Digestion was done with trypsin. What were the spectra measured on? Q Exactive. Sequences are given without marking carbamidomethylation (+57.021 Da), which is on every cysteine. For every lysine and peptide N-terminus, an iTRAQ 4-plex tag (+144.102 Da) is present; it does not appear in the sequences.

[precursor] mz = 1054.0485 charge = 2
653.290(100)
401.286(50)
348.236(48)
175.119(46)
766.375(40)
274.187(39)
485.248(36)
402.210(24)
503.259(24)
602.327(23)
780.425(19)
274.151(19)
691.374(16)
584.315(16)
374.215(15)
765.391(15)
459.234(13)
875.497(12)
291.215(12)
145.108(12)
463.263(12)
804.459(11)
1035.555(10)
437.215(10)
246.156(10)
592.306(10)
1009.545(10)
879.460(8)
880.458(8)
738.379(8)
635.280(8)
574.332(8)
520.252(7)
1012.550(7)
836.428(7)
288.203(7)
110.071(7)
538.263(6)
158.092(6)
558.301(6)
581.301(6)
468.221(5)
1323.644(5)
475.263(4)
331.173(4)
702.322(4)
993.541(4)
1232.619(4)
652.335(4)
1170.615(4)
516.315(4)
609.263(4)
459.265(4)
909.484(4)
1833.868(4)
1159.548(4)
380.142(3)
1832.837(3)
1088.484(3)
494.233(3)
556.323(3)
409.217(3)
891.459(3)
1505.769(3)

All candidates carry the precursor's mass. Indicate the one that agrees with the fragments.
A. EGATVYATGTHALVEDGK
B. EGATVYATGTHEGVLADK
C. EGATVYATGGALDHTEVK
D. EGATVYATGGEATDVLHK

Select A (EGATVYATGTHALVEDGK).

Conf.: 0.99
Identified fragments: y1 291.215, y2 348.236, y3 463.263, y4 592.306, y5 691.374, y6 804.459, y7 875.497, y8 1012.550, y10 1170.615, y13 1505.769, b1 274.151, b2 331.173, b3 402.210, b4 503.259, b5 602.327, b6 765.391, b7 836.428, y1-NH3 274.187, y16-NH3++ 880.458, b4-H2O 485.248, b5-H2O 584.315, a1 246.156, a3 374.215, a4 475.263, a5 574.332, immonium H 110.071, intact tag 145.108